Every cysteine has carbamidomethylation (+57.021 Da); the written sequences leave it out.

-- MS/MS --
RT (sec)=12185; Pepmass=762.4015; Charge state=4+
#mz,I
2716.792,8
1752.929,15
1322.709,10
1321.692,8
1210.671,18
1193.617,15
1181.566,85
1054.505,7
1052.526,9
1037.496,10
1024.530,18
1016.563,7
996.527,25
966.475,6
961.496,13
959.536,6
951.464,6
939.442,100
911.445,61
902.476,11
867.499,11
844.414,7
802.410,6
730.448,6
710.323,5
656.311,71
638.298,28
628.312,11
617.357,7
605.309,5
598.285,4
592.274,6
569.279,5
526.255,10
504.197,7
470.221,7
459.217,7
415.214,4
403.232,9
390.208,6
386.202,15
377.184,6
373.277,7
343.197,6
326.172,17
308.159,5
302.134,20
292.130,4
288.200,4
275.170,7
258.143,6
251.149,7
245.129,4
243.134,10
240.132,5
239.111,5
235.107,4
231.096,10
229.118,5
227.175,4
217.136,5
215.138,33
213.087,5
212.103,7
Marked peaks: 939.442 is b(8), 1181.566 is b(10), 656.311 is b(6), 911.445 is a(8), 215.138 is int. IT, 638.298 is b(6)-H2O, 302.134 is int. TEA, 1210.671 is y(10), 1024.530 is a(9), 1752.929 is y(15), 386.202 is y(3)-NH3, 867.499 is y(7), 628.312 is a(6), 231.096 is int. TE, 1322.709 is b(23)++, 243.134 is int. LE, 403.232 is y(3), 1052.526 is b(9), 1321.692 is y(11)-NH3, 617.357 is y(5), 275.170 is y(2), 212.103 is int. PN, 470.221 is b(8)++, 251.149 is int. HI, 730.448 is y(6), 258.143 is y(2)-NH3, 343.197 is int. IQT, 377.184 is b(7)++, 569.279 is b(5), 213.087 is int. TE-H2O, 415.214 is int. ITEA
Potential peptides:
1. RPNSNSPWLEITEAIQTIEHITIQQK 0.99
Modified residues: none; Intensity explained: 71%; Backbone bonds with an ion: 13 of 25; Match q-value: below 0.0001; Neutral mass: 3045.577 Da; Stretches of unproven order: R1-N5, T12-Q16, T17-E19, T22-I23, Q25-K26

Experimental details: Source species: Schistosoma mansoni. Digestion enzyme: trypsin.